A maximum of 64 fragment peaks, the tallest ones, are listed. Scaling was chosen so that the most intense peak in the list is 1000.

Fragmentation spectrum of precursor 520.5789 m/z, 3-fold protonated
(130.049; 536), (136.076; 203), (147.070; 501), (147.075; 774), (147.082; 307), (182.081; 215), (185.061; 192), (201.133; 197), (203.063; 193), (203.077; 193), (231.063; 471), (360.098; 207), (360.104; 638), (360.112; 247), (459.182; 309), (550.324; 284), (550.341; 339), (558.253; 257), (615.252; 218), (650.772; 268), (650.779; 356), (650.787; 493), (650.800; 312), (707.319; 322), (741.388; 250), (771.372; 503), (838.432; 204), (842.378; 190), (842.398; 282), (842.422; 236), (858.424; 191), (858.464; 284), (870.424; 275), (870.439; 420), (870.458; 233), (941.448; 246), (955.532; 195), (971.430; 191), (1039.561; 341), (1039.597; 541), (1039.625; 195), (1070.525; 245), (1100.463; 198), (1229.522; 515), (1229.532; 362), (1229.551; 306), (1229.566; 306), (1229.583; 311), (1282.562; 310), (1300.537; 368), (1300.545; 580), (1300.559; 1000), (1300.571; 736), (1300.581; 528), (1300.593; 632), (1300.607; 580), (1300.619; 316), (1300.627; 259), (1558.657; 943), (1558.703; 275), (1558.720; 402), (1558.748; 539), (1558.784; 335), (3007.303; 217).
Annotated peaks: 147.075 -> y(1) +Q; 231.063 -> b(2) +DD; 360.104 -> b(3) +E; 459.182 -> b(4) +V; 558.253 -> b(5) +V; 842.398 -> b(7) +QR; 971.430 -> b(8) +E; 1100.463 -> b(9) +E; 1229.532 -> b(10) +E; 615.252 -> b(10)(2+); 1300.571 -> b(11) +A; 650.787 -> b(11)(2+); 707.319 -> b(12)(2+) +I; 130.049 -> y(1)-NH3; 1282.562 -> b(11)-H2O; 203.063 -> a(2)
Leading candidate: DDEVVQREEEAIQ [firm]
Modified residues: none | Intensity explained: 27% | Cleavages seen: 10 of 12 | Protein's organism: Homo sapiens | Precursor neutral mass: 1558.715 Da | Residues whose order the peaks leave open: Q6-R7

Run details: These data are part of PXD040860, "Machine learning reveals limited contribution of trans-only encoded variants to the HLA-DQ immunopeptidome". Origin (species): Homo sapiens. Recorded for this sample: run type: fraction series; strain: IHW09023; material: HLA-homozygous B lymphoblastoid cells; medium: RPMI with 15% fetal bovine serum and sodium pyruvate; extract: HLA-DQ-bound peptides (SPVL3 antibody affinity eluate); fraction: RP-HPLC fraction 19. Sample preparation did not include digestion with a protease. What were the spectra measured on? TripleTOF 5600.